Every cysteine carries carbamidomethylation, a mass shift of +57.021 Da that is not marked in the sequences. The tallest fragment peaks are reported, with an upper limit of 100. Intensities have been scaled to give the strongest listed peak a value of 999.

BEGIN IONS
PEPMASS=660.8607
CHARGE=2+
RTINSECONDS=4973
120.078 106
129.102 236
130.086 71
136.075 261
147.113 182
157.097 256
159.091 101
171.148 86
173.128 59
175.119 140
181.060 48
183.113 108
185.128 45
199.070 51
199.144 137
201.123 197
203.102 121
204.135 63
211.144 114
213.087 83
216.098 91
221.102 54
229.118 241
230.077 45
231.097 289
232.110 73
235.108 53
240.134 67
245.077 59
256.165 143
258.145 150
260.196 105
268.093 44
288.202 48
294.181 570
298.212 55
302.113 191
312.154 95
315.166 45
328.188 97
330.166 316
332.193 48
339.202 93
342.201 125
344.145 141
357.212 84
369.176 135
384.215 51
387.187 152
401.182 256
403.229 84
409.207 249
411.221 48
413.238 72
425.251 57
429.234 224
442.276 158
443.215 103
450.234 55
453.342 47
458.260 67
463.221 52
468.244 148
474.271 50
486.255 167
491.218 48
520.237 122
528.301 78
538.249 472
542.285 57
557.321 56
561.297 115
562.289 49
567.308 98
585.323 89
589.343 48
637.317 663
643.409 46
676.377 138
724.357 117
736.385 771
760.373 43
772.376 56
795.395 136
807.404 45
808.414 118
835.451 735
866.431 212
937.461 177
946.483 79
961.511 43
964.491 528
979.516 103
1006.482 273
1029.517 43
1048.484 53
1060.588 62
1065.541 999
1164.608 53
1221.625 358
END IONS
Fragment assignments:
147.113	y1
294.181	y2
409.207	y3
538.249	y4
637.317	y5
736.385	y6
835.451	y7
964.491	y8
1065.541	y9
1164.608	y10
1221.625	y11
157.097	b2
256.165	b3
357.212	b4
486.255	b5
585.323	b6
130.086	y1-NH3
520.237	y4-H2O
946.483	y8-H2O
339.202	b4-H2O
468.244	b5-H2O
567.308	b6-H2O
129.102	a2
458.260	a5
171.148	internal-VV-CO
173.128	internal-VT-CO
183.113	internal-VT-H2O
199.144	internal-VV
201.123	internal-VT
203.102	internal-TE-CO
213.087	internal-TE-H2O
229.118	internal-EV
231.097	internal-TE
240.134	internal-GVT-H2O
245.077	internal-ED
258.145	internal-GVT
298.212	internal-VVV
312.154	internal-VTE-H2O
328.188	internal-EVV
330.166	internal-VTE
344.145	internal-VED
387.187	internal-GVTE
429.234	internal-VTEV
443.215	internal-VVED
120.078	Imm-F
Matches:
  VGVTEVVVEDFK (90%)
Chemical formula: C60H97N13O20; Monoisotopic mass: 1319.6973 Da; Matched intensity: 67%; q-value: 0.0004

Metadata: Recorded for this sample: organism: Cuerna striata; material: spermatostyles (pooled from several males); extract: SDS-PAGE gel slice, in-gel tryptic digest; fraction: gel slice 3. For digestion, trypsin was used. What were the spectra measured on? Orbitrap Fusion Lumos.